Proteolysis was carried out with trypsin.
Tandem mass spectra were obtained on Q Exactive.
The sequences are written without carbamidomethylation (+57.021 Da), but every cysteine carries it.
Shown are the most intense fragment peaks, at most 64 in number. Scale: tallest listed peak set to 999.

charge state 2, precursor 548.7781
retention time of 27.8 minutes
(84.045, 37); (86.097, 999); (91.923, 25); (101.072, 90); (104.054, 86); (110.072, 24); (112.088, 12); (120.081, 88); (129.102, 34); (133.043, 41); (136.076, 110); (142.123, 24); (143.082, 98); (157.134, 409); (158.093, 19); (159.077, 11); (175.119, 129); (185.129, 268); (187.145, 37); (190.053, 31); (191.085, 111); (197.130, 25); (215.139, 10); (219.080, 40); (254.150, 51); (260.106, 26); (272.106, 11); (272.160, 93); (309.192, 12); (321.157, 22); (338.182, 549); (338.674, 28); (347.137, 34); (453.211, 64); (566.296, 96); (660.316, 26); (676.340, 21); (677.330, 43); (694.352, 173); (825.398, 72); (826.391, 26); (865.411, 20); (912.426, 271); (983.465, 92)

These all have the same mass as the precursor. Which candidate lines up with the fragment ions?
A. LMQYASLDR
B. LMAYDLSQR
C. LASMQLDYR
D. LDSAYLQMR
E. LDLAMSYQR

Option C: LASMQLDYR. Ion matches (b and y): 2 for A, 2 for B, 10 for C, 2 for D and 2 for E.

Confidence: high, 99%
Fragment assignments: imm. Q-17 84.045; imm. L/I 86.097; imm. Q 101.072; imm. M 104.054; imm. R-17 112.088; imm. Y 136.076; a2 157.134; y1-17 158.093; internal AS 159.077; y1 175.119; b2 185.129; internal SM-28 191.085; internal SM 219.080; b3-18 254.150; internal MQ 260.106; b3 272.160; y2-17 321.157; y2 338.182; y5-18^2+ 338.674; internal SMQ 347.137; y3 453.211; y4 566.296; y5-18 676.340; y5-17 677.330; y5 694.352; y6 825.398; y7 912.426; y8 983.465